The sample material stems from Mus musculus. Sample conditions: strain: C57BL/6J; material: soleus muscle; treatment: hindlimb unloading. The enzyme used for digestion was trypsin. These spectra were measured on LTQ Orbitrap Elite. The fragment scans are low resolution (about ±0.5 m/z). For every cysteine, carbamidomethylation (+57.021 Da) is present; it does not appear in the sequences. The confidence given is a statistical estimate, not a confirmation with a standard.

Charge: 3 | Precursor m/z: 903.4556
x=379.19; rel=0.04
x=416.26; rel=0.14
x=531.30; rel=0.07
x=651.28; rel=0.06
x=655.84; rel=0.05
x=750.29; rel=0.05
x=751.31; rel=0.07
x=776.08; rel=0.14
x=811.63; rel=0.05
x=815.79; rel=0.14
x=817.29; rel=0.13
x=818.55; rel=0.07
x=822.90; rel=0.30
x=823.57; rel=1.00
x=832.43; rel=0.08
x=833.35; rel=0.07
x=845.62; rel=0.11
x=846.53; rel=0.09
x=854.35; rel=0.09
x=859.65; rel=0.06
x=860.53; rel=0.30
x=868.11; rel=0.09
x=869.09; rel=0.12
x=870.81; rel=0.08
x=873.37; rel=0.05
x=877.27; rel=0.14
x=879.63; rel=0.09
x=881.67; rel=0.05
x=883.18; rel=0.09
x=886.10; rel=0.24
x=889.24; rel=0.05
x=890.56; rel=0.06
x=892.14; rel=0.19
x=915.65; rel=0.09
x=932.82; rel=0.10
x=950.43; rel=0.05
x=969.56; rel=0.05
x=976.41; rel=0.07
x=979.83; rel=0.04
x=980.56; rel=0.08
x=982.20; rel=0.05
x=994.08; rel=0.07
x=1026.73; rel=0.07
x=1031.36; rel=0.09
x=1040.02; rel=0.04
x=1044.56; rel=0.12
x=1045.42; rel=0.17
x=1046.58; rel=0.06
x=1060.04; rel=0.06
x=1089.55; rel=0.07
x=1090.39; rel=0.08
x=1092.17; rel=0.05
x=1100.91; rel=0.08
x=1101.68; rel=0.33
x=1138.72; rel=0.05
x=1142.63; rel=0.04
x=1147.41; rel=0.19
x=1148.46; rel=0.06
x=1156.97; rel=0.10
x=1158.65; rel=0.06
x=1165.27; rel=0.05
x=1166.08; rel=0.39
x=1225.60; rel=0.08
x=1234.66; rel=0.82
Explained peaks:
  416.26 y3 +KLR
  531.30 y4 +N(deam)
  845.62 y7 +SQV
  1045.42 y9 +AE
  1158.65 y10 +I
  815.79 y14²⁺
  915.65 y16²⁺ +AE
  1044.56 y18²⁺ +EE
  1100.91 y19²⁺ +L
  379.19 b3 +IQH
  750.29 b6 +ELE
  879.63 b7 +E
  950.43 b8 +A
  776.08 b13²⁺
  832.43 b14²⁺ +I
  868.11 b15²⁺ +A
  932.82 b16²⁺ +E
  1040.02 b18²⁺ +SQ
  1089.55 b19²⁺ +V
  1147.41 b20²⁺ +N(deam)
  823.57 b14-H2O²⁺ or y21³⁺
  1046.58 y9 iso1
Peptide: IQHELEEAEERADIAESQVN(deam)KLR
How sure: 50%
Alternative assignments: LQHELEEAEERADIAESQVN(deam)KLR (confidence 50%)
The I/L forms fit the peaks equally well.